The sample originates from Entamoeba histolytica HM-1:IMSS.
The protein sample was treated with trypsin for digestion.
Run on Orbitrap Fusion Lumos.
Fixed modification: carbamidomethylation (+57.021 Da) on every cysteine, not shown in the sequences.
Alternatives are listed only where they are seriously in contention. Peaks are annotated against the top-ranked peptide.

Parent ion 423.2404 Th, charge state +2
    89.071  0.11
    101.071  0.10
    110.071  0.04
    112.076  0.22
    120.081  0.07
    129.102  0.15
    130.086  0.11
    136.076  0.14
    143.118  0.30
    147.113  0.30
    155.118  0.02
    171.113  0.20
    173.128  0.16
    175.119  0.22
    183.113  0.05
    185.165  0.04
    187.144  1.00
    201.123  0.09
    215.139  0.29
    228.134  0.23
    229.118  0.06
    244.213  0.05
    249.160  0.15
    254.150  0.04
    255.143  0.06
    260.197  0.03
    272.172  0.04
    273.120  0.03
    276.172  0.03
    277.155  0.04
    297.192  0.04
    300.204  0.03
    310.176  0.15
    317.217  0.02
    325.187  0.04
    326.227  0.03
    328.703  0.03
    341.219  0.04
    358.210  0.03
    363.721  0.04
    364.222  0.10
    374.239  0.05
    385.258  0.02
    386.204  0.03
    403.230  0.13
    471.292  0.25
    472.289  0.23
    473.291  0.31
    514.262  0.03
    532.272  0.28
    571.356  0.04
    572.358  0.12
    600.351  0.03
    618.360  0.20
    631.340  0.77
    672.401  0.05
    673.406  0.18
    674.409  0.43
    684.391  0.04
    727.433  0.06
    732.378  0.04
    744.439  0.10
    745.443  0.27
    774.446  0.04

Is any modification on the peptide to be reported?
No, none.

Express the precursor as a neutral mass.
It is 844.466 Da, since (m/z − 1.00728) × 2 gives that value.

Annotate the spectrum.
175.119 y1, 187.144 a2, 215.139 b2, 273.120 y2-NH3, 386.204 y3-NH3, 403.230 y3, 514.262 y4-H2O, 532.272 y4, 631.340 y5

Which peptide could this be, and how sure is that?
TLVELDR (98%)

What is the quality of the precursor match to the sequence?
Referenced to the computed m/z of 423.2400, the error is +1.0 ppm.

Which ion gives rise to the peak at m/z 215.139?
The ion b2 gives the peak at m/z 215.139; it corresponds to the first 2 residues (TL), charge 1+.

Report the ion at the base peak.
What appears at m/z 187.144 is a2, namely the first 2 residues (TL), charge 1+, minus CO.

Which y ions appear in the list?
y1, y3, y4 and y5.